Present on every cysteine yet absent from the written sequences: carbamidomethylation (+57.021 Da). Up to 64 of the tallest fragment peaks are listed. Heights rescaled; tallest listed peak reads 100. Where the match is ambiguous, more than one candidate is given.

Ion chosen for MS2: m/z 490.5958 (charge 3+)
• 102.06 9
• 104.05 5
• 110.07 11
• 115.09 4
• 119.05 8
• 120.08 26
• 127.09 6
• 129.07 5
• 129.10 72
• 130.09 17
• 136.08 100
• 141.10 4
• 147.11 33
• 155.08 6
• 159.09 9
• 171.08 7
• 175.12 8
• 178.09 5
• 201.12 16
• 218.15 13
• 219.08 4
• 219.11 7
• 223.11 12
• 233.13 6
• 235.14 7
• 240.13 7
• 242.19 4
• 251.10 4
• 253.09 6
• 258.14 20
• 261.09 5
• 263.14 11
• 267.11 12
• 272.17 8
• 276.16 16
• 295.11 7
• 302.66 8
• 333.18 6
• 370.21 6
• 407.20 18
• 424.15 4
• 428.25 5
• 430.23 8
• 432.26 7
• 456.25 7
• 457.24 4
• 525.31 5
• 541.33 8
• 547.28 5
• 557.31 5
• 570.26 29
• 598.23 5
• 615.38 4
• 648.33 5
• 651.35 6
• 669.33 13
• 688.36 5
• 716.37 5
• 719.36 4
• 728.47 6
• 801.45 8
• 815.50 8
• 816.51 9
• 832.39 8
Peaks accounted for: y1 at 147.11 | y2 at 276.16 | y3 at 407.20 | y4 at 570.26 | y5 at 669.33 | y6 at 832.39 | b2 at 242.19 | b5 at 541.33 | b7 at 801.45 | y1-18 at 129.10 | y1-17 at 130.09 | y2-18 at 258.14 | internal YME at 424.15 | internal KEIG at 428.25 | imm(E) at 102.06 | imm(M) at 104.05 | imm(Y) at 136.08
Hits:
1) LKEIGPYVYMEK [0.99]
Molecular formula: C69H108N14O19S
Theoretical neutral mass: 1468.7636 Da
Backbone bonds with an ion: 8 of 11
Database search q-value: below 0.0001
Protein match: CD36 class B scavenger receptor (A0A068Y9I8)
Protein positions: 89-100
Organism: Echinococcus multilocularis
Neutral mass: 1468.766 Da
Stretches of unproven order: L1-K2, E3-G5

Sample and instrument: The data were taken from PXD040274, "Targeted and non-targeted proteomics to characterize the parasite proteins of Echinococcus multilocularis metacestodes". The sample under study is from Echinococcus multilocularis. Sample conditions: material: metacestode vesicle tissue; method: nanoLC C18, Q Exactive, data-dependent label-free. Proteins were digested with trypsin. The method of fragmentation was HCD.